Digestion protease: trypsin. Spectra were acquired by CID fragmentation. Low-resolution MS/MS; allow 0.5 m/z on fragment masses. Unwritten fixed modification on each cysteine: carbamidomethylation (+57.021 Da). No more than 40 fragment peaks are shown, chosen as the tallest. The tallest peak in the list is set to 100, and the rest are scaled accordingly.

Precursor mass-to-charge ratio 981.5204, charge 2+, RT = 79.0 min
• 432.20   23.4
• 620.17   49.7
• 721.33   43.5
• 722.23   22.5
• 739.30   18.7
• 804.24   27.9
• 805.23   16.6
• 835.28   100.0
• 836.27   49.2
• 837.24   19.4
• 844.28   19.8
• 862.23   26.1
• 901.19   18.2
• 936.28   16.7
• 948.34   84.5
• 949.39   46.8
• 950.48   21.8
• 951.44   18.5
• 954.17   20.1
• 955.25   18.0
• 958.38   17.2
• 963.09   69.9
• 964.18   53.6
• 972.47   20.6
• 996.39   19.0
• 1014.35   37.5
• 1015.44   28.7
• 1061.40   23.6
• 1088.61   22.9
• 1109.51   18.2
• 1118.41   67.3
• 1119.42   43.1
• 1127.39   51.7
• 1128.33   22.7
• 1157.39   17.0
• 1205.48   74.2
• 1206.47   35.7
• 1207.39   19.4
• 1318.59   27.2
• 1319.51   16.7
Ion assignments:
432.20: y4
620.17: y6
721.33: y7
722.23: y7 iso1
739.30: b7-H2O
835.28: y8
836.27: y8 iso1
844.28: b8
901.19: b9
948.34: y9
949.39: y9 iso1
972.47: prec-H2O++
996.39: b10-H2O
1014.35: b10
1015.44: b10 iso1
1061.40: y10
1109.51: b11-H2O
1118.41: y11
1119.42: y11 iso1
1127.39: b11
1128.33: b11 iso1
1205.48: y12
1206.47: y12 iso1
1318.59: y13
1319.51: y13 iso1
Best candidate: SQSVEIISGLLNTGMSVAR (prob. 99%)
Elemental formula: C82H144N24O29S | Precursor mass error: +0.5 ppm | Explained intensity: 71% | Bond coverage: 9 of 18 | Neutral mass: 1961.026 Da | Order not fixed by the main ion series: S1-I6, G14-M15, S16-R19